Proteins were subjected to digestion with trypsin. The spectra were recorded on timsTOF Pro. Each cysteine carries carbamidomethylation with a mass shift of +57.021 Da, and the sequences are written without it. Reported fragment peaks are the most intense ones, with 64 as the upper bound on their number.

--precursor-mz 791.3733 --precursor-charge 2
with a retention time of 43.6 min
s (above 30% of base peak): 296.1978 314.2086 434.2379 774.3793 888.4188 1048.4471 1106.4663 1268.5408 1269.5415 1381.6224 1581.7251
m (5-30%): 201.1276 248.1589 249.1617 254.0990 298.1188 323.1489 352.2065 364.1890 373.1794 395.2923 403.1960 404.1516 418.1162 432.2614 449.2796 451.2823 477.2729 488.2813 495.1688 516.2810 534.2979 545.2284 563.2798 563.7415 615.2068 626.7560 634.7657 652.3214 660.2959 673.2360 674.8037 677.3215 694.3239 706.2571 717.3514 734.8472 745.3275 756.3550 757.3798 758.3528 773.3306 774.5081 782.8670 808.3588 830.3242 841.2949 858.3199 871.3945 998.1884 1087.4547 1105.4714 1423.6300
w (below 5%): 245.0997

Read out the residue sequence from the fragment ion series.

The precursor at m/z 791.3733, charge 2+, has a neutral mass of 1580.732 Da.

Starting from water plus a proton (19.018), the y series reads from the C-terminus:
y2 248.1589: +229.1411 = a gap, perhaps K + T
y3 434.2379: +186.0790 = W
y4 563.2798: +129.0419 = E
y5 677.3215: +114.0417 = N
y6 774.3793: +97.0578 = P
y7 888.4188: +114.0395 = N
y8 1048.4471: +160.0283 = C(+57.02)
y9 1105.4714: +57.0243 = G
y10 1268.5408: +163.0694 = Y
y11 1381.6224: +113.0816 = L/I
Gap between the last y ion and the whole peptide (MH+): 200.12 = a gap, perhaps L/I + S, or T + V

We read the b series from the N-terminus, starting from a proton (1.007):
b(n) 314.2086: +313.2013 = a gap (residues unknown)
b(n) 477.2729: +163.0643 = Y
b(n) 534.2979: +57.0250 = G
b(n) 694.3239: +160.0260 = C(+57.02)
b(n) 808.3588: +114.0349 = N

Reading, N- to C-terminus: (200.12 Da)LYGCNPNEW(229.1411 Da) (unresolved stretches are given as masses). I and L are not distinguished.

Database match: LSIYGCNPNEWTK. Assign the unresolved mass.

200.12 = LS (calculated 200.116)
229.1411 = TK (calculated 229.143)
Peptide mass: 1580.729 Da (calculated).

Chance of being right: 0.99
Identified fragments:
y2	248.1589
b3-H2O	296.1978
b3	314.2086
internal SIY	364.1890
y3	434.2379
b4	477.2729
b5-H2O	516.2810
b5	534.2979
y4	563.2798
y10²⁺	634.7657
y5-NH3	660.2959
y5	677.3215
b6	694.3239
y6-H2O	756.3550
y6	774.3793
precursor-NH3²⁺	782.8670
b7	808.3588
y7-NH3	871.3945
y7	888.4188
y8	1048.4471
y9-H2O	1087.4547
y9	1105.4714
y10	1268.5408
y10+i	1269.5415
y11	1381.6224
precursor	1581.7251